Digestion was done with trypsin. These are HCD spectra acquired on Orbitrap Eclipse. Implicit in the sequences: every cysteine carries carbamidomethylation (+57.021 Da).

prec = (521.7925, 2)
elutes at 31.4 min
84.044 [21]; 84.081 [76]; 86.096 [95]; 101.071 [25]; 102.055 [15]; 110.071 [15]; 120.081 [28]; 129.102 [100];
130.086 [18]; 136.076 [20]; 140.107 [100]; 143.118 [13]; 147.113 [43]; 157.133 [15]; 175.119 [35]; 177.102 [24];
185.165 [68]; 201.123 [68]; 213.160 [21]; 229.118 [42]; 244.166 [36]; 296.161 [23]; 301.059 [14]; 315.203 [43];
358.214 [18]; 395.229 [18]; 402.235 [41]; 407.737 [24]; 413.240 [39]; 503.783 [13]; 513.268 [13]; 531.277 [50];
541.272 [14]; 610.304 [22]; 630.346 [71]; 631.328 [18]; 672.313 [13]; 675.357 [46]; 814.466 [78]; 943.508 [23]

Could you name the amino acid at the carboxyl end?
K, that is, lysine.

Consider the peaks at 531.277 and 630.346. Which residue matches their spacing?
The step is 99.069; valine (V) has residue mass 99.068 and matches it.

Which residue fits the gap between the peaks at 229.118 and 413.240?
The spacing comes out at 184.122. That corresponds to lysine (K) with propionylation, residue mass 184.121.

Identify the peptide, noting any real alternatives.
VEK[Propionyl]VESPAK
Confidence: 90%
Alternatives: -

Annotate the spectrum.
imm. E-H2O (84.044) | imm. K-NH3 (84.081) | imm. E (102.055) | y1-H2O (129.102) | y1-NH3 (130.086) | y1 (147.113) | a2 (201.123) | b2 (229.118) | y3 (315.203) | b3-H2O (395.229) | y4 (402.235) | y7^2+ (407.737) | b3 (413.240) | y5-H2O (513.268) | y5 (531.277) | y6 (630.346) | y7 (814.466) | y8 (943.508)